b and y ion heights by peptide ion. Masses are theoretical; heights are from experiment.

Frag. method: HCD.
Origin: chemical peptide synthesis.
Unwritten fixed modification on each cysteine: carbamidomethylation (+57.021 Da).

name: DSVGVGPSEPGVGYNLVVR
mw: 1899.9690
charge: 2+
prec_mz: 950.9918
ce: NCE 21
mz: [175.119,274.187,302.135,359.156,373.256,458.225,486.340,515.246,537.309,600.383,693.872,699.331,722.383,763.446,771.917,800.428,820.468,828.373,849.962,925.426,976.557,1073.610,1081.516,1202.653,1386.738,1443.759,1528.728]
h: [8,10,2,33,5,42,3,19,4,5,19,5,69,3,17,41,24,31,16,3,2,100,10,8,30,57,3]
ann: ["y1+","y2+","b3+","b4+","y3+","b5+","y4+","b6+","y10++","y5+","y13++","b8+","y14++","y6+","y15++","y16++","y7+","b9+","y17++","b10+","y9+","y10+","b12+","y11+","y13+","y14+","b16+"]

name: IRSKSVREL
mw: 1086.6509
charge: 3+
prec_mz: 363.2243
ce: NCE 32
mz: [132.102,243.163,270.192,286.679,357.224,414.264,417.246,485.319,487.791,516.314,603.346]
h: [13,8,18,17,14,13,57,43,47,62,100]
ann: ["y1+","b4++","b2+","b5++","b3+","b7++","y3+","b4+","y8++","y4+","y5+"]

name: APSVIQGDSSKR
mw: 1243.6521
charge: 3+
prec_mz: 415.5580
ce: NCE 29
mz: [169.097,175.119,239.143,389.196,445.738,477.278,495.272,538.788,587.315,649.326,777.385,890.469]
h: [37,43,21,28,77,22,29,100,49,70,50,22]
ann: ["b2+","y1+","y4++","y7++","y8++","y4+","y9++","y10++","y11++","y6+","y7+","y8+"]

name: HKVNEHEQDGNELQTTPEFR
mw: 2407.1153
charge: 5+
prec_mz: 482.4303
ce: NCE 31
mz: [175.119,226.119,266.161,274.645,322.187,334.830,373.191,392.179,430.194,437.712,451.230,501.741,548.283,559.255,587.765,608.315,644.787,649.330,709.308,750.378,765.850,878.437]
h: [7,5,4,19,26,3,12,6,9,7,13,8,100,11,17,4,60,12,68,25,15,5]
ann: ["y1+","y3++","b2+","y4++","y2+","b8+++","b6++","b10+++","b11+++","b7++","y3+","b8++","y4+","b9++","b10++","b5+","b11++","y5+","b12++","y6+","b13++","y7+"]

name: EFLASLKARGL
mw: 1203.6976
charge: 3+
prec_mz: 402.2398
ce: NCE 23
mz: [132.102,272.682,329.224,372.740,408.259,416.262,464.801,538.335,544.357,744.473]
h: [5,4,5,37,100,7,60,7,7,3]
ann: ["y1+","y5++","y6++","y7++","y8++","y4+","y9++","y10++","y5+","y7+"]